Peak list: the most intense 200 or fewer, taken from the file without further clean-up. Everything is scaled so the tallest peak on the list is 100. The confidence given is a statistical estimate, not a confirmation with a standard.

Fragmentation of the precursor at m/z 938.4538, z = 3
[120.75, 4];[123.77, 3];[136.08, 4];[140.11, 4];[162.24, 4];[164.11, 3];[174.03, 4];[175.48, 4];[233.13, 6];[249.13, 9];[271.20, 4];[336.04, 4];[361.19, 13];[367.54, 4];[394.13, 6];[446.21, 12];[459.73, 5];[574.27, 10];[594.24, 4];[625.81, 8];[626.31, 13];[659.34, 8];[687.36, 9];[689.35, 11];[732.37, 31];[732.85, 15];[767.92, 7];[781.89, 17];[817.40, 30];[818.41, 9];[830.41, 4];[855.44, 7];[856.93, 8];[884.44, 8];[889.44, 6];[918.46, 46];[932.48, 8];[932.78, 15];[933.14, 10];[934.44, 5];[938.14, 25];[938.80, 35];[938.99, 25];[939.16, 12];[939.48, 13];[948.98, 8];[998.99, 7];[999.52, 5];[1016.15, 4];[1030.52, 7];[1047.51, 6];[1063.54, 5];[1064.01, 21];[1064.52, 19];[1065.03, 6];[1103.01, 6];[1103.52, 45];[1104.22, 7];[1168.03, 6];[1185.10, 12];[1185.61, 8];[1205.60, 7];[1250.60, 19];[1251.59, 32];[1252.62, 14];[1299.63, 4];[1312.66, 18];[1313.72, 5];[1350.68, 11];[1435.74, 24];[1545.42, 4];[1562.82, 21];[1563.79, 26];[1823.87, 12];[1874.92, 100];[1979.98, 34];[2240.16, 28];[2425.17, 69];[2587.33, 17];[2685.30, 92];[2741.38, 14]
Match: AGPYGQIFRPDN[+0.9840]FVFGQTGAGNNWAK
Probability: 0.80
Alternatives: AGPYGQIFRPDNFVFGQ[+0.9840]TGAGNNWAK (0.10)
The peaks do not settle the modification site.
Precursor neutral mass: 2812.340 Da
Fragment annotation for the leading candidate: 689.35 y6, 817.40 y8, 918.46 y9, 459.73 y9²⁺, 1103.52 y11, 1250.60 y12, 625.81 y12²⁺, 1823.87 y17, 1979.98 y18, 1064.01 y19²⁺, 2240.16 y20, 2425.17 y22, 2685.30 y24, 446.21 b5, 574.27 b6, 687.36 b7, 659.34 b12²⁺, 732.85 b13²⁺, 1563.79 b14, 884.44 b16²⁺, 998.99 b18²⁺, 1205.60 b23²⁺, 1299.63 b12-H2O, 932.48 p-H2O³⁺, 932.78 p-NH3³⁺, 136.08 Imm-Y, 818.41 y8 13C, 1064.52 y19²⁺ 13C, 1065.03 y19²⁺ 13C2

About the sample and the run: Organism: Diplonema papillatum. Sample conditions: strain: ATCC 50162; material: cells; medium: ocean salt medium with 1% horse serum and 0.04% yeast extract; time: late exponential phase. The peptides come from proteins digested with trypsin. Acquisition instrument: LTQ Orbitrap Elite. The peak lists were processed by MaxQuant, which moves fragments of known charge to their 1+ m/z.